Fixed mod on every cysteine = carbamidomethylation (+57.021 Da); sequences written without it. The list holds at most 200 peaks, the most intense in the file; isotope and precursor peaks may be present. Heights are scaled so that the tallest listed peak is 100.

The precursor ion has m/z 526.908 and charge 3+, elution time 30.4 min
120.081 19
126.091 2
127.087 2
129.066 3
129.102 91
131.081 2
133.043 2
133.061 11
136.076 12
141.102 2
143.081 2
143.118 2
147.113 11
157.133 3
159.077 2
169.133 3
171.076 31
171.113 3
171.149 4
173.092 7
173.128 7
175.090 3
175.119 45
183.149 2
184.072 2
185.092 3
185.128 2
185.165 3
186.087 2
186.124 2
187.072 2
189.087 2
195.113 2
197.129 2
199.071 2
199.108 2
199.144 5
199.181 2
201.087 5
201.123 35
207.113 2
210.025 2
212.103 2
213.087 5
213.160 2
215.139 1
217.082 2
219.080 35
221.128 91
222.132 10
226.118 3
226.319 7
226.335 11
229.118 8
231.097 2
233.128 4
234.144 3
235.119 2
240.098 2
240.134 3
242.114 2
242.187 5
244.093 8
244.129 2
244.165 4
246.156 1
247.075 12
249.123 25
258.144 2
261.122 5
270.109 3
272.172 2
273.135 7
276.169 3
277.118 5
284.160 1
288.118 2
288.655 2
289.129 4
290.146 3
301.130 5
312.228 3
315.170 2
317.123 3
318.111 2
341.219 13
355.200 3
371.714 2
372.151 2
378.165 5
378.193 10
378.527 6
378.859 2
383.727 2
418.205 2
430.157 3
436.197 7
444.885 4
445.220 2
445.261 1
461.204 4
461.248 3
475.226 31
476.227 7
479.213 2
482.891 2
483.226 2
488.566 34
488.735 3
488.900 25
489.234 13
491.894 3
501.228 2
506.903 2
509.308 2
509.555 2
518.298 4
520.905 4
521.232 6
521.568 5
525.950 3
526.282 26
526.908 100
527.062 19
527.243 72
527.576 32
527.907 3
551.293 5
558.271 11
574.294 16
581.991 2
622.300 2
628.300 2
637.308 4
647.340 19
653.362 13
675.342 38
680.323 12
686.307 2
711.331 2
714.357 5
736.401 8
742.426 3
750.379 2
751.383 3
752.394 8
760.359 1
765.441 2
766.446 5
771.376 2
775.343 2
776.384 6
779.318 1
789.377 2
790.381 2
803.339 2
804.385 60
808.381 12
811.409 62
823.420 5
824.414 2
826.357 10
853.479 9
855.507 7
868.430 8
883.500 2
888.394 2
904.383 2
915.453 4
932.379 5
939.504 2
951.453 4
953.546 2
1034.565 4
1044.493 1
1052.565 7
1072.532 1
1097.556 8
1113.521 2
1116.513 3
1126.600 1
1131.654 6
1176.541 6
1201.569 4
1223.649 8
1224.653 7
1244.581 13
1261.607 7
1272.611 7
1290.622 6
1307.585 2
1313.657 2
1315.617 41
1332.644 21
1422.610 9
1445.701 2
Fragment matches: 175.119 [y1]; 445.261 [y3]; 288.655 [y4++]; 647.340 [y5]; 776.384 [y6]; 1261.607 [y10]; 1332.644 [y11]; 444.885 [y11+++]; 488.566 [y12+++]; 247.075 [b2]; 318.111 [b3]; 803.339 [b7]; 932.379 [b8]; 888.394 [y7-NH3]; 1044.493 [y8-NH3]; 558.271 [y9-NH3++]; 1244.581 [y10-NH3]; 622.300 [y10-H2O++]; 1315.617 [y11-NH3]; 219.080 [a2]; 775.343 [a7]; 904.383 [a8]; 520.905 [precursor-H2O+++]; 521.232 [precursor-NH3+++]; 526.908 [precursor+++]; 445.220 [y11+++ iso1]; 488.900 [y12+++ iso1]; 489.234 [y12+++ iso2]; 521.568 [precursor-NH3+++ iso1]; 527.243 [precursor+++ iso1]; 527.576 [precursor+++ iso2]; 527.907 [precursor+++ iso3]
Peptide call: DMAEAREEAMNRR (prob. 0.90)
Elemental formula: C60H103N23O23S2; Calculated mass: 1577.7039 Da; Explained intensity: 32%; Bonds covered: 8 of 12; Source protein: 26S proteasome non-ATPase regulatory subunit 9 (Psmd9, Q9WTV5); Protein's organism: Rattus norvegicus; Observed mass: 1577.702 Da; Order taken from the database: E4-E7, N11-R12
Looks chimeric with: TFETVGQDR (2+, m/z 526.75): 249.123 [b2]; 290.146 [y2]; 378.165 [b3]; 418.205 [y3]; 475.226 [y4]; 479.213 [b4]; 574.294 [y5]; 675.342 [y6]; 804.385 [y7]; 951.453 [y8]

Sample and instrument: The sample under study is from Rattus norvegicus. Proteolysis: trypsin. MS instrument: Orbitrap Exploris 480.